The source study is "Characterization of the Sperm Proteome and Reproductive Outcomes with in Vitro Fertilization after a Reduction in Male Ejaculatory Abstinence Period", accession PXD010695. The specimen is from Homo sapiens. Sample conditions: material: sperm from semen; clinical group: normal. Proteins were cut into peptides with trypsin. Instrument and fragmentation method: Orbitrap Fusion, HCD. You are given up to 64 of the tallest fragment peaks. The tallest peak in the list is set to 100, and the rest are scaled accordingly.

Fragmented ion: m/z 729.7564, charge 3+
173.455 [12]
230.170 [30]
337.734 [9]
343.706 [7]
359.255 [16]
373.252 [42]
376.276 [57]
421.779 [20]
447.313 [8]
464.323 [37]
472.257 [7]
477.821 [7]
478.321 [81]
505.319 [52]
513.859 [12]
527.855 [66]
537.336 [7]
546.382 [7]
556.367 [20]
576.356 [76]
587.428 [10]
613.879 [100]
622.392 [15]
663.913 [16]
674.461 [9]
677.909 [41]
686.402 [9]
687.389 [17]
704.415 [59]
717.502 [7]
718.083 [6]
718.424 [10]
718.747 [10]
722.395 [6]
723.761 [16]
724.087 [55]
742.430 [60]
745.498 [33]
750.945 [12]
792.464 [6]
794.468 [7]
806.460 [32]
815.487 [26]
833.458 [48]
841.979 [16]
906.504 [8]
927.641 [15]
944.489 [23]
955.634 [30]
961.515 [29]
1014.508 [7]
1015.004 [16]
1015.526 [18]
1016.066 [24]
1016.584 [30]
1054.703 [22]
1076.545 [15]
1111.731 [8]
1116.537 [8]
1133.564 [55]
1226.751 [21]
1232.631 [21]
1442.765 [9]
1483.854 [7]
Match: [+229.1629]-K[+229.1629]SAPIVGDQEQAEK[+229.1629] - 99%
Calculated monoisotopic mass: 2186.2515 Da
Error: -1.9 ppm
Backbone bonds with an ion: 13 of 13
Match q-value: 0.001
Protein: A-kinase anchor protein 3 (AKAP3, O75969)
Observed mass: 2186.247 Da
Peptide ends: one end was not made by the enzyme
Peaks accounted for: whole tag (230.170), b_2++ (337.734), y_4-H2O++ (343.706), b_3++ (373.252), y_1 (376.276), b_4++ (421.779), y_6-H2O++ (472.257), b_5++ (478.321), y_2 (505.319), b_6++ (527.855), b_7++ (556.367), y_3 (576.356), b_1 (587.428), b_8++ (613.879), b_2 (674.461), b_9++ (677.909), y_4-H2O (686.402), y_4-NH3 (687.389), y_4 (704.415), a_3 (717.502), p-H2O+++ (723.761), p-NH3+++ (724.087), b_10++ (742.430), b_3 (745.498), b_11++ (806.460), y_5 (833.458), b_12++ (841.979), b_13++ (906.504), a_5 (927.641), y_6-NH3 (944.489), b_5 (955.634), y_6 (961.515), b_6 (1054.703), y_7 (1076.545), b_7 (1111.731), y_8-NH3 (1116.537), y_8 (1133.564), b_8 (1226.751), y_9 (1232.631), y_11 (1442.765), b_10 (1483.854)